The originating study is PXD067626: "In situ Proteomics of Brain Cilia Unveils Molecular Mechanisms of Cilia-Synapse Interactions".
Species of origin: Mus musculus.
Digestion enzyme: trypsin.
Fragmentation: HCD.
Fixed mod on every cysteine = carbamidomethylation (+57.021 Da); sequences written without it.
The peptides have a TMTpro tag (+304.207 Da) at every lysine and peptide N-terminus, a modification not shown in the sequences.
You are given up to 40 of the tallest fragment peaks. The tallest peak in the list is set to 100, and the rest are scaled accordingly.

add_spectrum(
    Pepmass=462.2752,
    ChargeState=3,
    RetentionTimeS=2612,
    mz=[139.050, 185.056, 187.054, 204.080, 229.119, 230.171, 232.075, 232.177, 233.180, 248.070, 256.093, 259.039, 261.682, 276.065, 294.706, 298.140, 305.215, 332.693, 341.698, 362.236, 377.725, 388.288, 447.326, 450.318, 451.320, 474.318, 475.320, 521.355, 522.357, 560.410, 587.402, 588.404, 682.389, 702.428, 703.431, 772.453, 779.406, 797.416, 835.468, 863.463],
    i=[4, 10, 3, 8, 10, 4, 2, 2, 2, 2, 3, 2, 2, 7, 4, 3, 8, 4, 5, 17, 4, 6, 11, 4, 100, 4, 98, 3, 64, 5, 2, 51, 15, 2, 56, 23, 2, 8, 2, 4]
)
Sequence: GLLDCAK
Est. probability: 0.99
Modified residues: only the fixed ones
Explained intensity: 84%
Bonds covered: 6 of 6
Species: Mus musculus
Peak labels:
| m/z | ion |
|---|---|
| 451.320 | y1 |
| 522.357 | y2 |
| 261.682 | y2++ |
| 682.389 | y3 |
| 341.698 | y3++ |
| 797.416 | y4 |
| 362.236 | b1 |
| 475.320 | b2 |
| 588.404 | b3 |
| 703.431 | b4 |
| 863.463 | b5 |
| 779.406 | y4-H2O |
| 447.326 | a2 |
| 560.410 | a3 |
| 835.468 | a5 |
| 204.080 | int CA-CO |
| 229.119 | int LD |
| 232.075 | int CA |
| 248.070 | int DC-CO |
| 276.065 | int DC |
| 305.215 | whole tag |